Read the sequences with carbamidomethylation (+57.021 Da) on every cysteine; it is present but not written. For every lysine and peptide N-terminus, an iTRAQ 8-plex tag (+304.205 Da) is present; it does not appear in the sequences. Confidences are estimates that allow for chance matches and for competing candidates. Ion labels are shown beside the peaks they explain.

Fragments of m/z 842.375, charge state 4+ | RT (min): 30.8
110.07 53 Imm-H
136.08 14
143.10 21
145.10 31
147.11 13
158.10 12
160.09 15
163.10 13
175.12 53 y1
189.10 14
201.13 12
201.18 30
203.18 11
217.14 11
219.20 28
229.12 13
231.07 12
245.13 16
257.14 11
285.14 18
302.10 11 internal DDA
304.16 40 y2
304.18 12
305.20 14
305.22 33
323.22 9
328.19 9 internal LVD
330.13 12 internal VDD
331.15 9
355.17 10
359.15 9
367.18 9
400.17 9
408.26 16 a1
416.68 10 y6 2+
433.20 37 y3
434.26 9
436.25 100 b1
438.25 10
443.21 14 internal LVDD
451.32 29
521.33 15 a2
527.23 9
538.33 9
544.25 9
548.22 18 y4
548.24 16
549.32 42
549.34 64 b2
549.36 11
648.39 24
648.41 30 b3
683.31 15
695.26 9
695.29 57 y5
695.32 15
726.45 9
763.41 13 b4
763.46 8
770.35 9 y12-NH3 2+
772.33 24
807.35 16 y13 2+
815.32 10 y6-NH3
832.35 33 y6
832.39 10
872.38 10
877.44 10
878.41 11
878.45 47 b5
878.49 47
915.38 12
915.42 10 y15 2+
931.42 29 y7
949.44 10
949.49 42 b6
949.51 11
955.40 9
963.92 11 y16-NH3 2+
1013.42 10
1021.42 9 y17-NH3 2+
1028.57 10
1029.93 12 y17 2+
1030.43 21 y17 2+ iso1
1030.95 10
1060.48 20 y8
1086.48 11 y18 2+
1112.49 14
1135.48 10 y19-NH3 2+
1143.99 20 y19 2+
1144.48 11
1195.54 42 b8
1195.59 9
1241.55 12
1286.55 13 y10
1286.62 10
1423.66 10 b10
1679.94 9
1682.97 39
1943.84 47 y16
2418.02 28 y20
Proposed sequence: MLVDDAMDIDNSEGRNPEEVHFDEER, 0.99
Mods: only the fixed ones | Measured neutral mass: 3365.471 Da

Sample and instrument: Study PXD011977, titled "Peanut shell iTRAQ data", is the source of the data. organism=Arachis hypogaea. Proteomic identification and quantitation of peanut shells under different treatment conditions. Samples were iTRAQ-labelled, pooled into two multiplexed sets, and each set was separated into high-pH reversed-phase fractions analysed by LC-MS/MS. Sample conditions: run type: fraction series; material: shell; extract: high-pH reversed-phase peptide fraction; itraq channels: mixed treatment conditions. enzyme=trypsin. Instrument: TripleTOF 5600.